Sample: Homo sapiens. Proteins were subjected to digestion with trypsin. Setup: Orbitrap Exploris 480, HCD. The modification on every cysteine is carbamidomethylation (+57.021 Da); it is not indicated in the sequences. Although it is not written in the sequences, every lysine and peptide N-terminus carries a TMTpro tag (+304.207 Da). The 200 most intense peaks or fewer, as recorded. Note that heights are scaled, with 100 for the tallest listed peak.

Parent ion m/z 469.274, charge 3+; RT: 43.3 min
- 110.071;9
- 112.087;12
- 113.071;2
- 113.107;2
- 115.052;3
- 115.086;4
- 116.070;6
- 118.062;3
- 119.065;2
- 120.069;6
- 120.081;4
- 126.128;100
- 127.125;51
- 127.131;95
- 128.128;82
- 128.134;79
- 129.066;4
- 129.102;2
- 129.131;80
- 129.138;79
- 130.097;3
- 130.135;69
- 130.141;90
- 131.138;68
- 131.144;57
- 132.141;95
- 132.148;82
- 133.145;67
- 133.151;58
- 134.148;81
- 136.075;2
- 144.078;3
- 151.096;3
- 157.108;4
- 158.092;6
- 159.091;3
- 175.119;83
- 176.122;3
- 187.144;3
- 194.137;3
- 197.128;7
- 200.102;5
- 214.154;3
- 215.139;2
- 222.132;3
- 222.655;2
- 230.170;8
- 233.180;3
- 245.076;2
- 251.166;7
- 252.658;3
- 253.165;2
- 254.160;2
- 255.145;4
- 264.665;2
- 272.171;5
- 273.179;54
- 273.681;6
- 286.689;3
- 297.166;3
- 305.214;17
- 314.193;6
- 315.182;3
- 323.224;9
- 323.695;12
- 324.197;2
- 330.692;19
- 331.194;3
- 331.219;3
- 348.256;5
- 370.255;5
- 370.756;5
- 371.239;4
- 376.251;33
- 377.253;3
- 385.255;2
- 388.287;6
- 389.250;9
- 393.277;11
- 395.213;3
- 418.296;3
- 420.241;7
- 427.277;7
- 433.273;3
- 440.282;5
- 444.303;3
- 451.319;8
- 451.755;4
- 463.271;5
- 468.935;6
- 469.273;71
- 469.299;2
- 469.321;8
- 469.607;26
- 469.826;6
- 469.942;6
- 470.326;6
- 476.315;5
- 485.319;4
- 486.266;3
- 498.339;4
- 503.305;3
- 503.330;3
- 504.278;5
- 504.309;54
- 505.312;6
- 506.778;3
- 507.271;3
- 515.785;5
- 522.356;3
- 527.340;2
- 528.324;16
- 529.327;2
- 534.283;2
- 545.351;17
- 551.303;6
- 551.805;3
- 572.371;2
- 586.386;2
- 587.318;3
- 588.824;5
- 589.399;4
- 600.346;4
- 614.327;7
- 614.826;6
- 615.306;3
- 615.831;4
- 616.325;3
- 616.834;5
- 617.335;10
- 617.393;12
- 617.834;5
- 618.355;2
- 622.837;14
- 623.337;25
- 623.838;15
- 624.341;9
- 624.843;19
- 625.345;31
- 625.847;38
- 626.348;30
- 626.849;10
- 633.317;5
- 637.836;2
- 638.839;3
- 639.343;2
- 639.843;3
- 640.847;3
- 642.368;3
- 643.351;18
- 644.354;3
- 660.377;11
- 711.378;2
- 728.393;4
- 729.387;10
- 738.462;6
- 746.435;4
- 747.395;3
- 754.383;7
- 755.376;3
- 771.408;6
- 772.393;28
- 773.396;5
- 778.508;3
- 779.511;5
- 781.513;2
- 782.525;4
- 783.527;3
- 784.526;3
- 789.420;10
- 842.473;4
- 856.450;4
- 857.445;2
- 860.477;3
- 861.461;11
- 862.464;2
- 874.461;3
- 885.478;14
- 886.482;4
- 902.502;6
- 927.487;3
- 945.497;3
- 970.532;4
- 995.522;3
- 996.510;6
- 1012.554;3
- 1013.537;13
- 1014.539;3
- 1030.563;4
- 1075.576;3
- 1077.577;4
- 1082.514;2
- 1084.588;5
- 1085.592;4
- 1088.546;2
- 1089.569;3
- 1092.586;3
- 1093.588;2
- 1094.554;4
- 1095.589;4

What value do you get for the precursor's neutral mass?
The neutral mass is 1404.800 Da, from (m/z − 1.00728) × 3.

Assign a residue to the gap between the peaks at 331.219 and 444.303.
The two peaks differ by 113.084; this matches leucine or isoleucine (L/I), residue mass 113.084.

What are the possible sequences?
AQIEDTLRR
Certainty: secure, 99%

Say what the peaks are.
m/z 126.128: tag reporter
m/z 132.141: tag reporter
m/z 127.131: tag reporter
m/z 130.141: tag reporter
m/z 175.119: y1
m/z 128.128: tag reporter
m/z 132.148: tag reporter
m/z 134.148: tag reporter
m/z 129.131: tag reporter
m/z 129.138: tag reporter
m/z 128.134: tag reporter
m/z 469.273: prec^3
m/z 130.135: tag reporter
m/z 131.138: tag reporter
m/z 133.145: tag reporter
m/z 133.151: tag reporter
m/z 131.144: tag reporter
m/z 504.309: b2
m/z 273.179: y4^2
m/z 127.125: tag reporter
m/z 376.251: b1
m/z 772.393: y6-NH3
m/z 469.607: prec^3 isotope
m/z 330.692: y5^2
m/z 643.351: y5-NH3
m/z 545.351: y4
m/z 305.214: cleaved tag
m/z 528.324: y4-NH3
m/z 885.478: y7-NH3
m/z 1013.537: y8-NH3
m/z 112.087: Imm-R-NH3
m/z 617.393: b3
m/z 861.461: b5
m/z 660.377: y5
m/z 789.420: y6
m/z 427.277: y3-NH3
m/z 197.128: int(TL-H2O)
m/z 158.092: y1-NH3
m/z 273.681: y4^2 isotope
m/z 314.193: y2-NH3
m/z 771.408: y6-H2O
m/z 469.942: prec^3 2nd isotope
m/z 505.312: b2 isotope
m/z 902.502: y7
m/z 476.315: a2
m/z 773.396: y6-NH3 isotope
m/z 515.785: y8^2
m/z 348.256: a1
m/z 463.271: prec-H2O^3
m/z 157.108: y1-H2O
m/z 371.239: int(TLR)
m/z 1030.563: y8
m/z 746.435: b4
m/z 451.755: y7^2
m/z 886.482: y7-NH3 isotope
m/z 589.399: a3
m/z 642.368: y5-H2O
m/z 331.194: y5^2 isotope
m/z 1012.554: y8-H2O
m/z 187.144: int(TL-CO)
m/z 395.213: y6^2
m/z 1014.539: y8-NH3 isotope
m/z 644.354: y5-NH3 isotope
m/z 331.219: y2
m/z 176.122: y1 isotope
m/z 486.266: int(DTLR)
m/z 444.303: y3
m/z 377.253: b1 isotope
m/z 507.271: y8-NH3^2
m/z 506.778: y8-H2O^2
m/z 264.665: y4-NH3^2
m/z 862.464: b5 isotope
m/z 215.139: int(TL)
m/z 527.340: y4-H2O
m/z 529.327: y4-NH3 isotope
m/z 245.076: int(ED)
m/z 222.655: y3^2

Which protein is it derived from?
Coiled-coil domain-containing protein 124 (CCDC124, Q96CT7), residues 98 to 106.

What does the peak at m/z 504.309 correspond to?
The signal at m/z 504.309 is annotated b2: the first 2 residues (AQ), charge 1+.

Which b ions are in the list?
b1, b2, b3, b4 and b5.

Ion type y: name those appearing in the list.
y1, y2, y3, y4, y5, y6, y7 and y8.